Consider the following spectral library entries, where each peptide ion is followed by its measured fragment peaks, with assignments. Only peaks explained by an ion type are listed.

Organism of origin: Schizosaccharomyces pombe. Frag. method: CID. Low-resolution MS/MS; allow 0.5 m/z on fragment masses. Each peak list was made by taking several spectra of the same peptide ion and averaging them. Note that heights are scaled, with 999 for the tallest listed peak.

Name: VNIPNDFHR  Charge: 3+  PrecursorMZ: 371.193
197.10 = 36 b2-NH3;
214.10 = 194 b2;
230.20 = 81 y3++ or y5+++;
327.20 = 91 b3 or b6++;
344.90 = 77 y5++;
393.30 = 999 y6++;
441.00 = 27 y7-H2O++;
450.00 = 946 y7++;
498.50 = 168 y8-NH3++;
506.80 = 208 y8++;
653.40 = 20 b6;
785.40 = 35 y6;
786.50 = 12 y6 isotope
Probability: 99%